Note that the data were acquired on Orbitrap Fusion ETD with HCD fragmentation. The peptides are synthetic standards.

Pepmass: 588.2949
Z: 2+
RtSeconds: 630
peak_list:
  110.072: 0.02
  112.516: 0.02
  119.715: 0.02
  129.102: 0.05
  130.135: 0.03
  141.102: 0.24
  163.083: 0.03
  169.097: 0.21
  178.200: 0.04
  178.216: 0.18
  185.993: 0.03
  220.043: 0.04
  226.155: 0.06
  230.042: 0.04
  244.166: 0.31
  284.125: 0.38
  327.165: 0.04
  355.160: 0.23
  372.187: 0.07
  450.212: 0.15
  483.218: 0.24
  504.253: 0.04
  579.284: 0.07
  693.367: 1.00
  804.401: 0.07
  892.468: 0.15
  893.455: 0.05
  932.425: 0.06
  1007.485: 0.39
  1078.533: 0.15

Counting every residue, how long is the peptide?
Peptide length = 11 residues.

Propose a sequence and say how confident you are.
PADAQPQSHPK (confidence 99%)

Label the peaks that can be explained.
110.072 Imm-H, 129.102 y1-18, 141.102 a2, 169.097 b2, 226.155 y2-18, 244.166 y2, 284.125 b3, 327.165 a4, 355.160 b4, 450.212 internal-PQSH, 483.218 b5, 504.253 y9^2, 579.284 parent-18^2, 693.367 y6, 804.401 y7-17, 892.468 y8, 932.425 b9, 1007.485 y9, 1078.533 y10

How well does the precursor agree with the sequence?
Using the theoretical m/z of 588.2938, one obtains an error of +1.8 ppm.

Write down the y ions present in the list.
y2, y6, y8, y9 and y10.